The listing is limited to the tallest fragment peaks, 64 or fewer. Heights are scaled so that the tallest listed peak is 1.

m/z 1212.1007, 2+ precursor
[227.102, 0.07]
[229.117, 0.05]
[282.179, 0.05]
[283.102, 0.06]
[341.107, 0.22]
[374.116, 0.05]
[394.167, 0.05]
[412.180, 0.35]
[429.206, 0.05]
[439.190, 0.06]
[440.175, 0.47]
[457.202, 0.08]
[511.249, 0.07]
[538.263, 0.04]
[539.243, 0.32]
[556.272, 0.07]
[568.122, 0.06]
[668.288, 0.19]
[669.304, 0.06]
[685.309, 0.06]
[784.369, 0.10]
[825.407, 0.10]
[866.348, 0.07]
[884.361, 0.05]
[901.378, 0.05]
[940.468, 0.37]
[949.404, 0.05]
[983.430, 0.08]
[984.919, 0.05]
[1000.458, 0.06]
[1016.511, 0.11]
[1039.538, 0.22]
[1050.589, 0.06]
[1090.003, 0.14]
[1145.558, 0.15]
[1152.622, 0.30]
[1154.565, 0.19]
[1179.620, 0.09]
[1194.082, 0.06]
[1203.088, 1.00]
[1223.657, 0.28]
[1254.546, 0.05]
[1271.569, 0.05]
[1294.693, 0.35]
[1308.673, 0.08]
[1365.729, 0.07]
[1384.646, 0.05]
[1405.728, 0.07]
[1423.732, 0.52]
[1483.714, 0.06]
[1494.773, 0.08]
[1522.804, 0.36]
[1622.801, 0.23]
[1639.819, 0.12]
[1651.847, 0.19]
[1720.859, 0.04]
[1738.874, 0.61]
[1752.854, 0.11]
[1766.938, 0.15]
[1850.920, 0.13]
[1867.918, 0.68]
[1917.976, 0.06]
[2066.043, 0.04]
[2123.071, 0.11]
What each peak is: 227.102 (y2-H2O), 229.117 (VE internal), 283.102 (b3-H2O), 341.107 (b4-NH3), 374.116 (DEE internal), 429.206 (a5), 439.190 (b5-H2O), 440.175 (b5-NH3), 457.202 (b5), 538.263 (b6-H2O), 539.243 (b6-NH3), 556.272 (b6), 668.288 (b7-NH3), 669.304 (y6-H2O), 685.309 (b7), 784.369 (y7), 884.361 (b9-NH3), 901.378 (b9), 940.468 (y8), 983.430 (b10-NH3), 1000.458 (b10), 1016.511 (b20-H2O(2+)), 1039.538 (y9), 1145.558 (b22-H2O(2+)), 1152.622 (y10), 1154.565 (b22(2+)), 1203.088 (precursor-H2O(2+)), 1223.657 (y11), 1254.546 (b13-NH3), 1271.569 (b13), 1294.693 (y12), 1384.646 (b14), 1405.728 (y13-H2O), 1423.732 (y13), 1483.714 (b15), 1522.804 (y14), 1622.801 (b16-NH3), 1639.819 (b16), 1651.847 (y15), 1720.859 (y16-H2O), 1738.874 (y16), 1867.918 (y17), 1917.976 (b19-NH3), 2066.043 (y19), 2123.071 (y20)
Interpretation: QGN[Deamidated]GVVESEVEAALVRPVVDEEP
ID confidence: 95%
Next best: none
Modifications: deamidation on N3
Molecular formula: C103H167N27O40
Error: +0.2 ppm
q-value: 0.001
Residues whose order the peaks leave open: Q1-N3, P17-E22

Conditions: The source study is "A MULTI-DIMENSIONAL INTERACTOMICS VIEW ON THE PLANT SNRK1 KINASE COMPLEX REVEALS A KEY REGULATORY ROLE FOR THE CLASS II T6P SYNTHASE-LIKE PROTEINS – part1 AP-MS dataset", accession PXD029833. Sample: Arabidopsis thaliana. The proteins underwent trypsin digestion.